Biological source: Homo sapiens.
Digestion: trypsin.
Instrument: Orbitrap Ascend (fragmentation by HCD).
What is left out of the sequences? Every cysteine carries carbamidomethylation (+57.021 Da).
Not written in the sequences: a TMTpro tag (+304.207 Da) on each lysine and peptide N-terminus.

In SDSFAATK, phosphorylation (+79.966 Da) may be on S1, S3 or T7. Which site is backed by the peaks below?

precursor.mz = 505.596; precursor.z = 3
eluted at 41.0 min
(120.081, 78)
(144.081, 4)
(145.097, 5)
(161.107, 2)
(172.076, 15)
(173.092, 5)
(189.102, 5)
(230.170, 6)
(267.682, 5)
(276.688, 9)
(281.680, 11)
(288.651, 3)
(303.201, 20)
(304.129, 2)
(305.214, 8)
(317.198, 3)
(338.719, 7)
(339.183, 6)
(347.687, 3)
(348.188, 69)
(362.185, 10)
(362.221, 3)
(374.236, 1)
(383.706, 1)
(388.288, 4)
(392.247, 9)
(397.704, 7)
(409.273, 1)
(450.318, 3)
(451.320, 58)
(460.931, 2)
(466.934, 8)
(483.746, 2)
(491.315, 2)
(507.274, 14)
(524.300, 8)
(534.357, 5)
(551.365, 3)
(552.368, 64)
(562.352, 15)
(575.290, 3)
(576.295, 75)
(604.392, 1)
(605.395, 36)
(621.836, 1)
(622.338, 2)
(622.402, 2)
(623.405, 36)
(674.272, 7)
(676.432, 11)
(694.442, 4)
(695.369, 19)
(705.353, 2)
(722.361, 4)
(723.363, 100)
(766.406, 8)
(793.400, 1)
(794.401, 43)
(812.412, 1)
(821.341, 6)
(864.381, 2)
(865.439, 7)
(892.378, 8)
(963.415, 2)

Site assignment: S3 (SDS(+79.97)FAATK). Ion evidence (b1 at 392.247 and b2 at 507.274) fits S3, not S1. Placement on S3 fits y2²⁺ at 276.688, y2 at 552.368 and y3 at 623.405; placement on T7 does not.

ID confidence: near certain, 99%
Identified fragments:
| m/z | ion |
|---|---|
| 120.081 | F immonium |
| 145.097 | internal AT-CO |
| 173.092 | internal AT |
| 267.682 | y2-H2O²⁺ |
| 276.688 | y2²⁺ |
| 303.201 | y3-H2O²⁺ |
| 305.214 | tag ion |
| 338.719 | y4-H2O²⁺ |
| 392.247 | b1 |
| 451.320 | y1 |
| 507.274 | b2 |
| 534.357 | y2-H2O |
| 552.368 | y2 |
| 576.295 | b3-H3PO4 |
| 605.395 | y3-H2O |
| 623.405 | y3 |
| 674.272 | b3 |
| 676.432 | y4-H2O |
| 694.442 | y4 |
| 723.363 | b4-H3PO4 |
| 794.401 | b5-H3PO4 |
| 821.341 | b4 |
| 864.381 | a5 |
| 865.439 | b6-H3PO4 |
| 892.378 | b5 |
| 963.415 | b6 |